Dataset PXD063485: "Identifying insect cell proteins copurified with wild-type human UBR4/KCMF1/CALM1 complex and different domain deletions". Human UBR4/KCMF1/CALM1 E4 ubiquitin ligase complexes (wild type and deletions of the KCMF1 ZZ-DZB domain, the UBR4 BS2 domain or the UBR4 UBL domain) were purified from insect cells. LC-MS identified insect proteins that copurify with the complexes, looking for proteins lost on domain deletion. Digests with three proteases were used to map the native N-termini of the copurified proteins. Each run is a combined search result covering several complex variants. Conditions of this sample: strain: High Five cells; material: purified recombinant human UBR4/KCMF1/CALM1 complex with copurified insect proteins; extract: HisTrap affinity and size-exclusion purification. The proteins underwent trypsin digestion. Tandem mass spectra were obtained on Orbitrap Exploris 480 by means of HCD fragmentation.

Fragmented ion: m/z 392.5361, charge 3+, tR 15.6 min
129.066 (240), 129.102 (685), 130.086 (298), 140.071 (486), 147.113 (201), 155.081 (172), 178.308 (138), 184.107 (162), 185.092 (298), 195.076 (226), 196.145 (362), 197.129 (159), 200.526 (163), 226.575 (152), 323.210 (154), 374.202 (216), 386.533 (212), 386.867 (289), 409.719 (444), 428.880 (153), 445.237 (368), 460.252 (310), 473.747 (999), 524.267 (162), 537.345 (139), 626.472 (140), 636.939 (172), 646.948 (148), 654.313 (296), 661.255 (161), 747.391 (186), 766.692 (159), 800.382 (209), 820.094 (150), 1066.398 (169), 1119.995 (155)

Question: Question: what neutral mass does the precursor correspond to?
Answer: 1174.586 Da, from (m/z − 1.00728) × 3.

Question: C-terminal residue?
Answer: Lysine, symbol K.

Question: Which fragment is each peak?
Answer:
147.113 y1 +K
747.391 y6
374.202 y6++
409.719 y7++ +A
445.237 y8++ +A
473.747 y9++ +G
524.267 y10++ +T
129.102 y1-H2O
130.086 y1-NH3
386.533 p-H2O+++
386.867 p-NH3+++

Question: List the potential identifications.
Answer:
  QTGAAGRIC[Carbamidomethyl]NK - very strong, 99%

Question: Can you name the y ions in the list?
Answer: y1, y6, y7, y8, y9 and y10.

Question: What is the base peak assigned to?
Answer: That's y9++ at m/z 473.747, in other words the last 9 residues (GAAGRICNK), charge 2+.

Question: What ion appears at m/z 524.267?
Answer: The signal at m/z 524.267 corresponds to y10++, namely the last 10 residues (TGAAGRICNK), charge 2+.